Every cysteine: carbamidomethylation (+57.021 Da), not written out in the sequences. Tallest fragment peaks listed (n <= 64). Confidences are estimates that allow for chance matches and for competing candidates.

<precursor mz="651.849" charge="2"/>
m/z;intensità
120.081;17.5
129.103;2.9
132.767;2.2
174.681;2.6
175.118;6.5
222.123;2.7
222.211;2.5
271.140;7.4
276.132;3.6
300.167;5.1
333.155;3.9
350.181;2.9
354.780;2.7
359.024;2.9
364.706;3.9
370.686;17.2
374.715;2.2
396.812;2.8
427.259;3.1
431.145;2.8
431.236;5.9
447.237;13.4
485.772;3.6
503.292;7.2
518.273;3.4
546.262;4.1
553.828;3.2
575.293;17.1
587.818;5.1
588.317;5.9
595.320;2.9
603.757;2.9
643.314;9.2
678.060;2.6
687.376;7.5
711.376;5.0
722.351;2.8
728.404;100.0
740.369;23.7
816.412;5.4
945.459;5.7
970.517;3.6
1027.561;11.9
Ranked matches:
- GAFGK(gg)PQGTVAR	confident, 99%
Mods: a diglycine remnant of ubiquitin on K5
Chemical formula: C56H91N19O17
Calculated monoisotopic mass: 1301.6840 Da
Intensity explained: 61%
Bond coverage: 6 of 11
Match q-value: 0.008
Neutral mass: 1301.683 Da
Order not shown by the fragments: G1-A2, P6-Q7, G8-A11
Fragment assignments:
m/z 175.118: y1
m/z 503.292: y5
m/z 728.404: y7
m/z 364.706: y7^2
m/z 485.772: y8^2
m/z 1027.561: y9
m/z 587.818: y10^2
m/z 276.132: b3
m/z 333.155: b4
m/z 575.293: b5
m/z 711.376: y7-NH3
m/z 300.167: int(GK(gg))
m/z 447.237: int(FGK(gg))
m/z 518.273: int(AFGK(gg))
m/z 120.081: Imm-F
m/z 588.317: y10^2 13C

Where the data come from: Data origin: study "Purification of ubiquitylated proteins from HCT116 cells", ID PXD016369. The sample was prepared from Homo sapiens. The study asks which proteins become ubiquitylated when human colon carcinoma cells are exposed to hyperosmotic stress. HCT116 cells were treated with 0.2 M sucrose for 0, 15 or 30 min in two biological replicate experiments, and di-Gly (ubiquitin remnant) peptides were profiled label-free. Conditions of this sample: strain: HCT116; material: cells; health: colon carcinoma; treatment: untreated; dose: 0 M; time: 0 min; extract: di-Gly peptide enrichment of TUBE-captured ubiquitylated proteins. Protease for the digest: trypsin. Analysis was carried out on Q Exactive.